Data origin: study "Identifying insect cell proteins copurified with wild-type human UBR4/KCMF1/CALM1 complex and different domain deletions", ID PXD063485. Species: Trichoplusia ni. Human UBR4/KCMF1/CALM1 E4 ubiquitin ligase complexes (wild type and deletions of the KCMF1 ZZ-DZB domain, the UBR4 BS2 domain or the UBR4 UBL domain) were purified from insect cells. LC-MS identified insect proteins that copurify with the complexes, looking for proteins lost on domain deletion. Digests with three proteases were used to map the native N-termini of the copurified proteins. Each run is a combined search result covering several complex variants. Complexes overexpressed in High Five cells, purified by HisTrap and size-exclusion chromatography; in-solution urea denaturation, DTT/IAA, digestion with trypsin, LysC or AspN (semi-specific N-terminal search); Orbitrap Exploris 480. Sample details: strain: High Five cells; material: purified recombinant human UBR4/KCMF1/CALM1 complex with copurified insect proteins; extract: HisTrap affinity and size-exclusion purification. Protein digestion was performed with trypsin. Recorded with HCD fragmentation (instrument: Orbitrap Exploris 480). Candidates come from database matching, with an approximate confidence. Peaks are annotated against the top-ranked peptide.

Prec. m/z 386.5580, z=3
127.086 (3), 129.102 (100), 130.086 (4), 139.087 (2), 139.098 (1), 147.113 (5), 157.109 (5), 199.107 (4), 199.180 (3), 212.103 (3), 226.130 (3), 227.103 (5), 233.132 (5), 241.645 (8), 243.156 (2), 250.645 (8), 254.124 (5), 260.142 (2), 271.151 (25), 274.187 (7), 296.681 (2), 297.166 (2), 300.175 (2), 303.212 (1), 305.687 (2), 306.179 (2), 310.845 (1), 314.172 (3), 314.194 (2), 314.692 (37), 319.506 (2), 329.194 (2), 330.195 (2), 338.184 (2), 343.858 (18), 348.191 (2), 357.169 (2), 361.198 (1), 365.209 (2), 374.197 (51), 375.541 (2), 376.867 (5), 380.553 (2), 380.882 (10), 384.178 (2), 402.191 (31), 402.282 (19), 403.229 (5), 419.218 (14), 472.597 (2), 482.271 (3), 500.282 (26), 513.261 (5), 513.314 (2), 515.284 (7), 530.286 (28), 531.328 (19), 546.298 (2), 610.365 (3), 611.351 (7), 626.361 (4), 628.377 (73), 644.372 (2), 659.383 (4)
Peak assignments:
147.113	y1+ +K
303.212	y2+ +R
402.282	y3+ +V
531.328	y4+ +E
628.377	y5+ +P
314.692	y5++
271.151	b2+ +RN
402.191	b3+ +M
530.286	b4+ +K
314.172	b5++ +P
129.102	y1-H2O+
130.086	y1-NH3+
513.314	y4-H2O+
610.365	y5-H2O+
611.351	y5-NH3+
305.687	y5-H2O++
306.179	y5-NH3++
254.124	b2-NH3+
384.178	b3-H2O+
513.261	b4-NH3+
243.156	a2+
374.197	a3+
380.553	precursor-H2O+++
380.882	precursor-NH3+++
199.107	PE-CO internal
227.103	PE internal
260.142	MK internal
482.271	PEVR internal
Top hit: RNMKPEVRK
Confidence: 0.99
PTMs: none
Chemical formula: C48H88N18O13S
Mass error: +2.0 ppm
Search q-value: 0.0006
Protein: Large ribosomal subunit protein eL24 (LOC113500785, A0A7E5WBC6)
Location: 94-102
Species: Trichoplusia ni